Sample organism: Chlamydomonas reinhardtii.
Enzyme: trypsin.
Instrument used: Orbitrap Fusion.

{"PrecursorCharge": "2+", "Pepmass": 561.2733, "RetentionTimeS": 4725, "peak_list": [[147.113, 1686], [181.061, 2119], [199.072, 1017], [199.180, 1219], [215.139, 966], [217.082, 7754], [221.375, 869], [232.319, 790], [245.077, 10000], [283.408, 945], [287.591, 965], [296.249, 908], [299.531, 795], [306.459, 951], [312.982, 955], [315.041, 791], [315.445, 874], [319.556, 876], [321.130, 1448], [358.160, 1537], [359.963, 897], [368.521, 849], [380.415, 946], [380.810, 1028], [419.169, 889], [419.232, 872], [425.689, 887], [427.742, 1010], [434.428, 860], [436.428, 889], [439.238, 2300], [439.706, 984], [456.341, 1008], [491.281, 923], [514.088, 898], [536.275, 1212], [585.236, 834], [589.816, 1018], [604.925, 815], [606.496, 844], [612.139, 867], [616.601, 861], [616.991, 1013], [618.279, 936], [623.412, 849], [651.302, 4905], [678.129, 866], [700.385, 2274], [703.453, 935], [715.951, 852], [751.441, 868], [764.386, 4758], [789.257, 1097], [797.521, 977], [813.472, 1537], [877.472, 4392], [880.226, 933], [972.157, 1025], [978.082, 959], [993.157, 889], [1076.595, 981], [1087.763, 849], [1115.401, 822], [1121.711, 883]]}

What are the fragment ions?
y1 +K at 147.113 | y4 +M(ox)LE at 536.275 | y5 +D at 651.302 | y6 +L at 764.386 | y7 +L at 877.472 | y7++ at 439.238 | b2 +DE at 245.077 | b3 +L at 358.160 | y6-CH4SO at 700.385 | y7-CH4SO at 813.472 | a2 at 217.082

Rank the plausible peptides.
DELLDM(ox)LEK (prob. 99%)

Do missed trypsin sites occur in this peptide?
No.